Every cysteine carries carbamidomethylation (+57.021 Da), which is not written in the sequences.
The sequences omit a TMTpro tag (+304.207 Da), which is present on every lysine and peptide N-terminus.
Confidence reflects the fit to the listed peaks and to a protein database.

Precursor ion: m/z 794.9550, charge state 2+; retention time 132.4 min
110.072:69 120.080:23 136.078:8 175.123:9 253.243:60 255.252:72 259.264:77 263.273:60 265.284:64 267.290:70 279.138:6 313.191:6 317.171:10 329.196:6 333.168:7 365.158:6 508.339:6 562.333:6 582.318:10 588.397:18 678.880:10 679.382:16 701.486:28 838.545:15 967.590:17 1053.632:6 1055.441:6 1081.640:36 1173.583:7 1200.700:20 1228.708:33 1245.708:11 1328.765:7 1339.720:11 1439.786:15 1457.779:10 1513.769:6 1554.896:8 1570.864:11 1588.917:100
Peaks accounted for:
imm(H): 110.072
imm(F): 120.080
b3: 588.397
b9++: 678.880
b9++ isotope: 679.382
b4: 701.486
b5: 838.545
b6: 967.590
a7: 1053.632
b7: 1081.640
a8: 1200.700
b8: 1228.708
b9-NH3: 1339.720
b10-H2O: 1439.786
b10: 1457.779
Best candidate: IGILHENFQTL
Match probability: 0.99
Mods: only the fixed ones
Formula: C67[13C]7H118N16[15N]2O20
Calculated mass: 1587.8945 Da
Share of listed intensity explained: 34%
Bonds covered: 8 of 10
Observed mass: 1587.895 Da
Specificity: one end was not made by the enzyme

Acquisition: Source species: Cricetulus griseus. Experimental condition: run type: fraction series; strain: CHO-K1 GS; material: cells; extract: tryptic peptides, high pH reversed-phase fraction; fraction: fraction 3. The enzyme used for digestion was trypsin. Source instrument: timsTOF Pro.